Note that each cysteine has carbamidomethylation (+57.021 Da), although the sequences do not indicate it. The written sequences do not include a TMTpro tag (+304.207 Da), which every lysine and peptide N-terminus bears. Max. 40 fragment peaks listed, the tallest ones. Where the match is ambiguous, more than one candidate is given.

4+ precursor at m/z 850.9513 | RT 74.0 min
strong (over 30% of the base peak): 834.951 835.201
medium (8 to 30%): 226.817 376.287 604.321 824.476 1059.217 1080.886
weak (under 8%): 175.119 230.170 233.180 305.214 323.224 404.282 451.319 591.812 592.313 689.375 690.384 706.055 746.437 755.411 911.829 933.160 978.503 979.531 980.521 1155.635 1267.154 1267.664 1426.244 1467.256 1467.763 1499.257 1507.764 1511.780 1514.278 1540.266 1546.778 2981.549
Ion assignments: precursor-CH4SO++++ isotope at 835.201, precursor-CH4SO++++ at 834.951, y5 at 604.321, a1 at 376.287, y9++ at 690.384, y25-CH4SO++ isotope at 1467.763, y16+++ at 706.055, y15++ at 980.521, b1 at 404.282, y21++ isotope at 1267.664, whole tag at 305.214, y25-CH4SO++ at 1467.256, b21+++ at 933.160, y1 at 175.119, b4 at 755.411, y21++ at 1267.154, y25++ at 1499.257, b22-NH3++ at 1426.244
First choice: VM[Oxidation]GFIGGTSDRPAPISDKEVDAIMNR
Confidence in the match: very likely
Chemical formula: C134[13C]14H244N36[15N]4O46S2
Calculated mass: 3399.7776 Da
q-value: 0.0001
Neutral mass: 3399.776 Da
Residues whose order the peaks leave open: M2-F4, G6-D10, P12-D17, K18-D21, A22-N25

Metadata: The proteins were cleaved with trypsin. Note that the instrument was Orbitrap Fusion Lumos.